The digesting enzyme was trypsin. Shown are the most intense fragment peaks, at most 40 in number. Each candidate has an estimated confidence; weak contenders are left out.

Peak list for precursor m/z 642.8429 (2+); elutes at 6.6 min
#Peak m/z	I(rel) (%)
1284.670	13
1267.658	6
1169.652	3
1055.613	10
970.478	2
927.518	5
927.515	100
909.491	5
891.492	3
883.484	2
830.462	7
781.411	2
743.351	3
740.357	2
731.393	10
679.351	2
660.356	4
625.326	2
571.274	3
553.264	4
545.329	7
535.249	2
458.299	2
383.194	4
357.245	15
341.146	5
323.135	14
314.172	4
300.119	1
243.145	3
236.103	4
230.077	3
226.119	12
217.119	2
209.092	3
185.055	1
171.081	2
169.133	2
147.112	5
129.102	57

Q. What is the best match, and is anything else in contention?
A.
1. DNKPVADSTPLK, probability 0.99

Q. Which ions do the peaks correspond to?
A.
* 129.10 = y1-H2O
* 147.11 = y1
* 230.08 = b2
* 243.15 = internal-NK
* 341.15 = b3-NH3
* 383.19 = internal-PVAD
* 458.30 = y4
* 545.33 = y5
* 571.27 = internal-PVADST
* 625.33 = b6
* 660.36 = y6
* 731.39 = y7
* 740.36 = b7
* 830.46 = y8
* 927.52 = y9
* 1055.61 = y10
* 1169.65 = y11